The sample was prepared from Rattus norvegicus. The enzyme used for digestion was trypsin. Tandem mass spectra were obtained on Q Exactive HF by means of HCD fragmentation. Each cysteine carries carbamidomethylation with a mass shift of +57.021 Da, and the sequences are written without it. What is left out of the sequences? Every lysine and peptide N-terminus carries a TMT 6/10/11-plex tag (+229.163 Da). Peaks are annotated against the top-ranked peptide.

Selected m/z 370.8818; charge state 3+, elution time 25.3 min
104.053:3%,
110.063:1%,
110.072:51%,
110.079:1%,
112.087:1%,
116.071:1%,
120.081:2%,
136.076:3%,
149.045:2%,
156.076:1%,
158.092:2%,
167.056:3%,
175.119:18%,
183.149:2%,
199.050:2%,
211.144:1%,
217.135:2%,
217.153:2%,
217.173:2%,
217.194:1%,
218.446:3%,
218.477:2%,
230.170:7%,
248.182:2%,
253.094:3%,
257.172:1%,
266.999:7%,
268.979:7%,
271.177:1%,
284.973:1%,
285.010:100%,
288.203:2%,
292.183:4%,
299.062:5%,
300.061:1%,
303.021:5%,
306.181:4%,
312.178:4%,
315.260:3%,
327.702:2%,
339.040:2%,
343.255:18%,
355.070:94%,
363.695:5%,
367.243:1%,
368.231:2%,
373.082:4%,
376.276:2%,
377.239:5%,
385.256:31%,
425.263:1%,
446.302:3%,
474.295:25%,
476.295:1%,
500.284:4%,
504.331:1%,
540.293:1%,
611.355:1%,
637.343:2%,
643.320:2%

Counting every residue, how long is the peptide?
The peptide has 7 residues.

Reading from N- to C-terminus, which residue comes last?
It is arginine (R).

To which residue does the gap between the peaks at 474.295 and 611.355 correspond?
For a gap of 137.060, the match is histidine (H), with residue mass 137.059.

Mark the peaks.
104.05 is imm. M | 110.07 is imm. H | 112.09 is imm. R-NH3 | 158.09 is y1-NH3 | 175.12 is y1 | 230.17 is intact tag | 271.18 is y2-NH3 | 288.20 is y2 | 306.18 is b3²⁺ | 315.26 is a1 | 343.26 is b1 | 363.70 is b4²⁺ | 367.24 is y3-H2O | 368.23 is y3-NH3 | 385.26 is y3 | 446.30 is a2 | 474.30 is b2 | 500.28 is y4 | 611.36 is b3 | 637.34 is y5

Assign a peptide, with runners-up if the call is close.
LMHDPLR [firm, 99%]

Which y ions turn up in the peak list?
y1, y2, y3, y4 and y5.